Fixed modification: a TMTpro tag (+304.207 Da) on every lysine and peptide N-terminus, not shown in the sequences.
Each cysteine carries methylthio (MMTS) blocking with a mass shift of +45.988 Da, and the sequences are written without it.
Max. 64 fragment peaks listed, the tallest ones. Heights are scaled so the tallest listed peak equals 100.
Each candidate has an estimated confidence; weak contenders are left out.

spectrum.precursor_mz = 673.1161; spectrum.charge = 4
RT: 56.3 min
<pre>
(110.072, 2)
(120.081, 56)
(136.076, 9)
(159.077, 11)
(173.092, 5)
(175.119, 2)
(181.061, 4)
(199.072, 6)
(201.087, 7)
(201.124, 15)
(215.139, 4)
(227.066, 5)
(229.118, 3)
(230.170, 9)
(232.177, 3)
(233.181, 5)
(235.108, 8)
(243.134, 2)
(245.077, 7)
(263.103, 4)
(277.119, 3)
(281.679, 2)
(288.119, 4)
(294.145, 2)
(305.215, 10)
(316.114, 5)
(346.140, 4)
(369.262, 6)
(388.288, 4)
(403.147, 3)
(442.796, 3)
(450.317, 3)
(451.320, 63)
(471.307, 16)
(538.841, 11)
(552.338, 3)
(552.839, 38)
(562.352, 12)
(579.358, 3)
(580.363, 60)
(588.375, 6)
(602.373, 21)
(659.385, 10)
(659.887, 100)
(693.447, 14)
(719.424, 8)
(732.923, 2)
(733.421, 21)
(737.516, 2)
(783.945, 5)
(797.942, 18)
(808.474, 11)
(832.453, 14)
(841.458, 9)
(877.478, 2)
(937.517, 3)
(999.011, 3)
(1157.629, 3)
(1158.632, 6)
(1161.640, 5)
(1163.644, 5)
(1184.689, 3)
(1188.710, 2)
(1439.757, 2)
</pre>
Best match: KFGYVDFESAEDLEK - 0.99
Molecular formula: C105[13C]21H192N20[15N]6O37
Explained intensity: 82%
Bond coverage: 14 of 14
Precursor neutral mass: 2688.435 Da
Residues the ladder does not order: none
Peak identities: 120.081 Imm-F, 136.076 Imm-Y, 159.077 SA internal, 173.092 AE-CO internal, 201.087 AE internal, 201.124 DL-CO internal, 215.139 LE-CO internal, 227.066 ED-H2O internal, 229.118 DL internal, 235.108 DF-CO internal, 243.134 LE internal, 245.077 ED internal, 263.103 DF internal, 277.119 FE internal, 281.679 y2-H2O^2+, 288.119 ESA internal, 305.215 whole tag, 316.114 AED internal, 369.262 b1^2+, 403.147 SAED internal, 442.796 b2^2+, 451.320 y1, 471.307 b3^2+, 552.839 b4^2+, 562.352 y2-H2O, 580.363 y2, 602.373 b5^2+, 659.887 b6^2+, 693.447 y3, 733.421 b7^2+, 737.516 b1, 797.942 b8^2+, 808.474 y4, 832.453 b9-H2O^2+, 841.458 b9^2+, 937.517 y5, 999.011 b12^2+

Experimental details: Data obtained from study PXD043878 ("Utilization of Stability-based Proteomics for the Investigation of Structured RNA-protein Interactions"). Species sampled: Homo sapiens. The peptides result from digestion with trypsin. Instrument and fragmentation method: Orbitrap Exploris 480, HCD.